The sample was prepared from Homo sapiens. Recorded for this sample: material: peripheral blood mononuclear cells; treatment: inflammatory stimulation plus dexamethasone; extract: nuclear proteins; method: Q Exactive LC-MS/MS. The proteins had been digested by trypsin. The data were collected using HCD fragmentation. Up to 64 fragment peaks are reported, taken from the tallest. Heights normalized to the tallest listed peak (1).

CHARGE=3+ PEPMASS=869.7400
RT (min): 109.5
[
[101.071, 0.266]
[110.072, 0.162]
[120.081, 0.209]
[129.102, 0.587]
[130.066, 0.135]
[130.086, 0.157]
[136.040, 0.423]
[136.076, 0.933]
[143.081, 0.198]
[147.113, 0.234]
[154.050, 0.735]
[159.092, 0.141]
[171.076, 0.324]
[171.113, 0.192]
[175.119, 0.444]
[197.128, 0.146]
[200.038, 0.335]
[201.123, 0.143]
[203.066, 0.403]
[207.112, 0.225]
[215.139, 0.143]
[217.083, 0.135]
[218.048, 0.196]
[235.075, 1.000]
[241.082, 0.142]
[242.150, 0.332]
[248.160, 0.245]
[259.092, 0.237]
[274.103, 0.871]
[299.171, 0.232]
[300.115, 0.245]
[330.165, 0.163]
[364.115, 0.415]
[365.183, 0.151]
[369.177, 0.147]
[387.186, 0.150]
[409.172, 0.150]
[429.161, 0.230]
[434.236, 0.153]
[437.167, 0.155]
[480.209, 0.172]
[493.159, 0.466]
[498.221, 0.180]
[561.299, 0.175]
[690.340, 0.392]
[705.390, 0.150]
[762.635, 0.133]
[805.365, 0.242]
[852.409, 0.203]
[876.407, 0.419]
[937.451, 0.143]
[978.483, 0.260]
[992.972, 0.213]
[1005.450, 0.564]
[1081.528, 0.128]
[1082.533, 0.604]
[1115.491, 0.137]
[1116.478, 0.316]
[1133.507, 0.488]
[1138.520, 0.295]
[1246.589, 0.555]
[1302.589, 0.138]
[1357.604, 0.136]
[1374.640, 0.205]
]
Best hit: SM(ox)EEIQGLTDLQLQEADEEKER, very high, 99%
Modifications: oxidation on M2
Chemical formula: C106H175N29O45S
Theoretical neutral mass: 2606.2018 Da
Share of listed intensity explained: 43%
Backbone bonds with an ion: 14 of 21
Source protein: Centriolin (CNTRL, Q7Z7A1)
Organism: Homo sapiens
Measured neutral mass: 2606.198 Da
Residues the ladder does not order: S1-M2, I5-Q6, G7-L8, D10-L11, Q14-E15, E19-E21
Peak identities: 175.119 y1 +R, 561.299 y4 +EKE, 690.340 y5 +E, 805.365 y6 +D, 876.407 y7 +A, 1133.507 y9 +QE, 1246.589 y10 +L, 1374.640 y11 +Q, 852.409 y14++ +TDL, 937.451 y16++ +GL, 235.075 b2 +SM(ox), 364.115 b3 +E, 493.159 b4 +E, 1005.450 b9, 1115.491 y9-H2O, 1116.478 y9-NH3, 1357.604 y11-NH3, 992.972 y17-NH3++, 171.076 b2-CH4SO, 429.161 b4-CH4SO, 299.171 int. IQG, 330.165 int. LTD, 369.177 int. EEK-H2O, 387.186 int. EEK, 101.071 Q immonium